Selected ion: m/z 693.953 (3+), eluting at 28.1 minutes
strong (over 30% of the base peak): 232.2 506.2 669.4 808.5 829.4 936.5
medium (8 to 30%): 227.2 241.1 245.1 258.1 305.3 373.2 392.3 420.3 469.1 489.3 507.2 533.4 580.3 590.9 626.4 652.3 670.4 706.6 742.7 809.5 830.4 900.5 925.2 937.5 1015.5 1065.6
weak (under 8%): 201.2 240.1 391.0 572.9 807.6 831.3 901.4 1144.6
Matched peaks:
y_2: 232.2
y_3: 392.3
y_4: 506.2
y_5: 669.4
y_6: 829.4
y_7: 900.5
y_8: 1015.5
y_9: 1144.6
y_9++: 572.9
b_1: 420.3
b_2: 580.3
b_4: 808.5
b_5: 936.5
b_6: 1065.6
b_6++: 533.4
b_7++: 590.9
b_8++: 626.4
b_9++: 706.6
b_12++: 925.2
y_4-NH3: 489.3
y_5-NH3: 652.3
y_4 13C: 507.2
y_5 13C: 670.4
b_4 13C: 809.5
y_6 13C: 830.4
y_7 13C: 901.4
b_5 13C: 937.5
Sequences that fit:
1) [iTRAQ8plex]-DC[Carbamidomethyl]DLQEDAC[Carbamidomethyl]YNC[Carbamidomethyl]GR (confidence 99%)
Modifications: an iTRAQ 8-plex tag on the N-terminus, carbamidomethylation on C2, carbamidomethylation on C9 and carbamidomethylation on C12
Formula: C74[13C]7H126N25[15N]O32S3
Theoretical neutral mass: 2078.8399 Da
Share of listed intensity explained: 85%
Cleavages seen: 11 of 13
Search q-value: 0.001
From protein: CCHC-type zinc finger nucleic acid binding protein (Cnbp, P62634)
Position in protein: 66-79
Measured neutral mass: 2078.837 Da
Order not fixed by the main ion series: D3-L4, G13-R14

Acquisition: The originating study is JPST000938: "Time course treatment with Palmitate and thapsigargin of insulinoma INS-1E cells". The sample material stems from Rattus rattus. The sample was digested using trypsin. The mass spectrometer used was LTQ Orbitrap Velos, with CID as the fragmentation method. Expect fragment mass errors of up to 0.5 m/z.